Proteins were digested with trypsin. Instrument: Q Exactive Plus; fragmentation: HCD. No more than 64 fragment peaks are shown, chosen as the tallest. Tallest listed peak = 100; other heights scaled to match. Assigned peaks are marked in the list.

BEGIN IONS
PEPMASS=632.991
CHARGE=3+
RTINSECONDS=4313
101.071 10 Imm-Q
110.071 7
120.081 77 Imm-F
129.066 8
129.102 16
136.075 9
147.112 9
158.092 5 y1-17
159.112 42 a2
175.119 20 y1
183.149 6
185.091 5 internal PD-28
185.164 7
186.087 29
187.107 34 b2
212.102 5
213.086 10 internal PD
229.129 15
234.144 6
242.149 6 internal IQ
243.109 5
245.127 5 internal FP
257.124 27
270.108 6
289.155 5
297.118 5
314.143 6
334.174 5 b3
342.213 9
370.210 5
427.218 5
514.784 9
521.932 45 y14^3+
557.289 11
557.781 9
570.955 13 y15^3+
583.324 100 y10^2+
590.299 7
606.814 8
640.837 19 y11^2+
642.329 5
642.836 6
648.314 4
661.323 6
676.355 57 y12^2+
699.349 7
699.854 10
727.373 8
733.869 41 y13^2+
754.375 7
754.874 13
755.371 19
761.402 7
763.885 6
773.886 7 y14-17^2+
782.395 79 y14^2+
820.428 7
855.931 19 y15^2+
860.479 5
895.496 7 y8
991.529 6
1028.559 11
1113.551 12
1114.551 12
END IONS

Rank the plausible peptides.
1. SVFPDAN(deam)NRPIQPLGDR (0.95)